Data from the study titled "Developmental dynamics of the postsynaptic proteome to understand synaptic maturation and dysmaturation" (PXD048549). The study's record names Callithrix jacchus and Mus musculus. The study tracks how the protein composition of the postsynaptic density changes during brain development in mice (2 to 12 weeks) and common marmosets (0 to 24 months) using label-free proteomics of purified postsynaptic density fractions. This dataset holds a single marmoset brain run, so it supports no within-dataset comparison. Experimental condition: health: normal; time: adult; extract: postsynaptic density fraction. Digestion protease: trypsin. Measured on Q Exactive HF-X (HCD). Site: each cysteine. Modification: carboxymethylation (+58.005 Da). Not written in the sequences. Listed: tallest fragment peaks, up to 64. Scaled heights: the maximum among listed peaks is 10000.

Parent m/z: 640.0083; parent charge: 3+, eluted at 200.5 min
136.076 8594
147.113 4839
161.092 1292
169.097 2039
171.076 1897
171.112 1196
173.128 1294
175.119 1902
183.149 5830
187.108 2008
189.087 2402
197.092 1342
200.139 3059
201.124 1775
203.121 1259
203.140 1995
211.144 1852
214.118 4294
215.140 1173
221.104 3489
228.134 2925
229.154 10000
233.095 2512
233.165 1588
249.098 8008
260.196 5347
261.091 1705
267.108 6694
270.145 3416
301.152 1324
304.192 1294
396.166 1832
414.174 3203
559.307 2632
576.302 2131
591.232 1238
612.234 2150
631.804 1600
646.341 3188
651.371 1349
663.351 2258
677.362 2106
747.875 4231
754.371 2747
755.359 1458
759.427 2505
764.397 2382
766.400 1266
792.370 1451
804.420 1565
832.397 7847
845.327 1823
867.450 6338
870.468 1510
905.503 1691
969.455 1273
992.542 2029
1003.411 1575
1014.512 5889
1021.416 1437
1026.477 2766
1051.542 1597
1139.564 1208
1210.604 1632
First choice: VNPLGGAVALGHPLGCTGAR
How sure: very likely
Molecular formula: C82H136N26O25S; Monoisotopic mass: 1916.9891 Da; Error: +7.3 ppm; Explained intensity: 16%; Observed mass: 1917.003 Da
Identified fragments: 175.119: y1 | 197.092: b2-17 | 214.118: b2 | 747.875: y16^2 | 804.420: y17^2 | 832.397: y8 | 969.455: y9 | 1026.477: y10 | 1139.564: y11 | 1210.604: y12